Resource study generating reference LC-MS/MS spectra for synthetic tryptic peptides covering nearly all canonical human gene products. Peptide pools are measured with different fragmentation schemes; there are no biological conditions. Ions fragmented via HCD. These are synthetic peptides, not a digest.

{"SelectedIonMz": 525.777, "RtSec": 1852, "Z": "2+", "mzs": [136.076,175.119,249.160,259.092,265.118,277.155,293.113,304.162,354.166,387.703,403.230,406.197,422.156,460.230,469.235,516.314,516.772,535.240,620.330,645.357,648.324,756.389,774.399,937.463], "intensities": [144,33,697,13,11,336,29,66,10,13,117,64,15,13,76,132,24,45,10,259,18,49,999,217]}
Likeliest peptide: LYEELVER
ID confidence: near certain, 99%
Mods: none; Formula: C47H75N11O16; Calculated mass: 1049.5393 Da; Share of listed intensity explained: 100%; Cleavages seen: 7 of 7; Measured neutral mass: 1049.539 Da; Residues the ladder does not order: none
Marked peaks: Imm-Y (136.076) | y1+ (175.119) | a2+ (249.160) | int. EE (259.092) | int. YE-CO (265.118) | b2+ (277.155) | int. YE (293.113) | y2+ (304.162) | y6++ (387.703) | y3+ (403.230) | b3+ (406.197) | int. YEE (422.156) | y7-H2O++ (460.230) | y7++ (469.235) | y4+ (516.314) | p-H2O++ (516.772) | b4+ (535.240) | a5+ (620.330) | y5+ (645.357) | b5+ (648.324) | y6-H2O+ (756.389) | y6+ (774.399) | y7+ (937.463)